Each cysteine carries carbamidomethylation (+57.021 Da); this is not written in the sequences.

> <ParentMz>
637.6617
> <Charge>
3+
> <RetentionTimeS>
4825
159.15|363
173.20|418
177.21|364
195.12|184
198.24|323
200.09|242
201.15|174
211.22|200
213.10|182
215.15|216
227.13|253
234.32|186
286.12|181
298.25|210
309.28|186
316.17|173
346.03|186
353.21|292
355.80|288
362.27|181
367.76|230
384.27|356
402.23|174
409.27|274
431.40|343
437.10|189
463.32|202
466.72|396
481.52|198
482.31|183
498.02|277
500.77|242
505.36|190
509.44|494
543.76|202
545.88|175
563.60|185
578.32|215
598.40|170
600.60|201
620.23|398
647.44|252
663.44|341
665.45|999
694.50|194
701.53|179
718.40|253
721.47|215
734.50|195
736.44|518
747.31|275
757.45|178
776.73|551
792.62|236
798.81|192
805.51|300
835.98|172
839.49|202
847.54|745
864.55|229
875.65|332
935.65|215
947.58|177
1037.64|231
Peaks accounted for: y2 = 234.32, y3 = 362.27, a4 = 409.27, y4 = 463.32, y5 = 578.32, y6-H2O = 647.44, b6 = 663.44, y6 = 665.45, y7 = 736.44, b16^2+ = 839.49, y8-NH3 or a8 = 847.54, y8 = 864.55, b8 = 875.65, y9 = 935.65
ID: YGDTLLLVTAQASDTQSK 99%
Theoretical neutral mass: 1909.9633 Da | Matched intensity: 28% | Bonds covered: 10 of 17 | From protein: Polyribonucleotide nucleotidyltransferase (pnp, Q9RSR1) | Position in protein: 34-51 | Organism: Deinococcus radiodurans | Measured neutral mass: 1909.963 Da

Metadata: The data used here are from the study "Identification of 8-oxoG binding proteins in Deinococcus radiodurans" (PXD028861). The sample originates from Deinococcus radiodurans R1 = ATCC 13939 = DSM 20539. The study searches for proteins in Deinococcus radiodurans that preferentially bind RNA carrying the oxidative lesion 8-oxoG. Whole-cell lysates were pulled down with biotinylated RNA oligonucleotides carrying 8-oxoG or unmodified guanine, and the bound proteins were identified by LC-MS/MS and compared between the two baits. Lysates were pulled down with biotinylated 8-oxoG or unmodified 24-mer RNA on streptavidin beads and eluted with high salt. The eluate was run briefly into SDS-PAGE and digested with trypsin in-gel. LC-MS/MS on Orbitrap, with Sequest HT spectral counting. Experimental condition: strain: R1 (ATCC 13939); material: whole-cell lysate; genotype: wild type; treatment: 8-oxoG-modified RNA bait; medium: TGY; time: harvested at OD600 0.8; extract: RNA affinity pull-down eluate. Protease: trypsin. The fragments were produced by HCD. Fragment m/z values are accurate only to about 0.5.